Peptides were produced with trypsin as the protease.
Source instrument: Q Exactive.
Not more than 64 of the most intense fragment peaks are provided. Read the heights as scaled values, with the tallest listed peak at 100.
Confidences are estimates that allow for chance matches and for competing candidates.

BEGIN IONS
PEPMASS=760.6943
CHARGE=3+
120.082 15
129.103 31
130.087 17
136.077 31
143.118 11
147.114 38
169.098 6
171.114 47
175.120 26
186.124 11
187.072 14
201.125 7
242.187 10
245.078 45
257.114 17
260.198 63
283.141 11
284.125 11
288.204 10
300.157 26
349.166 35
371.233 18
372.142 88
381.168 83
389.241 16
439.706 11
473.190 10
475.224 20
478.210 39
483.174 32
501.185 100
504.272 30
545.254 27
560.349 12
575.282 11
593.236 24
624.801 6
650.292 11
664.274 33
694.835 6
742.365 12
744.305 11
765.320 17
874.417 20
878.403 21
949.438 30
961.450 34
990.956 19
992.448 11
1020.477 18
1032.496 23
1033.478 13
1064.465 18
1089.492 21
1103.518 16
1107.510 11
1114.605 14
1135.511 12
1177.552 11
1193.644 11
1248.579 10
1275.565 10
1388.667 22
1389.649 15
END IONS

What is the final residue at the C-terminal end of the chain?
Arginine, R.

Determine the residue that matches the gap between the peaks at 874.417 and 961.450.
For a gap of 87.033, the match is serine (S), with residue mass 87.032.

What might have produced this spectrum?
IGEPGQTHEDLAASLPADEC[+71.0371]R - probable

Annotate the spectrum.
y1 175.120; y2 349.166; y3 478.210; y4 593.236; y5 664.274; y6^2 381.168; y7 874.417; y8 961.450; y9 1032.496; y10 1103.518; y18^2 990.956; b2 171.114; b3 300.157; b9 949.438; b9^2 475.224; b10 1064.465; b11 1177.552; b12 1248.579; b12^2 624.801; y6-NH3 744.305; b14-H2O 1388.667; b14-NH3 1389.649; b14-H2O^2 694.835; a2 143.118; internal PA 169.098; internal GE 187.072; internal SL 201.125; internal ED 245.078; internal PGQ 283.141; internal GEP 284.125; internal PGQTHE 650.292

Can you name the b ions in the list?
b2, b3, b9, b10, b11 and b12.

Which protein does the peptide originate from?
Actin-depolymerizing factor 3 (ADF3, Q9ZSK4), residues 46 to 66 (shared; other genes: 2).

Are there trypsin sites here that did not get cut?
No.